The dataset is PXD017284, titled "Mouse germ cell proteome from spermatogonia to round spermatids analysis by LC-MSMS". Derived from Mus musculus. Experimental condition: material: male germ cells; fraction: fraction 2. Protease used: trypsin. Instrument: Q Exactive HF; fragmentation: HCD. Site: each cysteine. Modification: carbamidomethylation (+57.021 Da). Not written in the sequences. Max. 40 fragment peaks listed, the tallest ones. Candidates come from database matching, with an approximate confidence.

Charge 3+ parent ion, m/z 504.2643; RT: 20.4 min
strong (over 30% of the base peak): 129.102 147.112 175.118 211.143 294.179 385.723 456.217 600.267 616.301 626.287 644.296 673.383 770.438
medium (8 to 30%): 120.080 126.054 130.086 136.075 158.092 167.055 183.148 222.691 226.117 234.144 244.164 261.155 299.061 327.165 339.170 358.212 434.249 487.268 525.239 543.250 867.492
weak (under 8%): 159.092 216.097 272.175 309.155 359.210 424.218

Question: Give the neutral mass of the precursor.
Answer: The expression (m/z − 1.00728) × 3 evaluates to 1509.771 Da.

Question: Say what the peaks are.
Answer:
m/z 147.112: y1
m/z 234.144: y2
m/z 673.383: y6
m/z 770.438: y7
m/z 385.723: y7^2+
m/z 867.492: y8
m/z 434.249: y8^2+
m/z 456.217: b4
m/z 543.250: b5
m/z 644.296: b6
m/z 129.102: y1-H2O
m/z 130.086: y1-NH3
m/z 525.239: b5-H2O
m/z 626.287: b6-H2O
m/z 616.301: a6
m/z 309.155: int PTQ-H2O
m/z 327.165: int PTQ
m/z 424.218: int PPTQ

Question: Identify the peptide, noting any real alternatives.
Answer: RPSN[+0.9840]STPPPTQLSK - 98%

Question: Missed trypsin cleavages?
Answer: None were missed.

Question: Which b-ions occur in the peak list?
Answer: b4, b5 and b6.

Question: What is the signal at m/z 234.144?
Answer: m/z 234.144 is assigned as y2, that is, the last 2 residues (SK), charge 1+.

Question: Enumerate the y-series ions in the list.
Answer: y1, y2, y6, y7 and y8.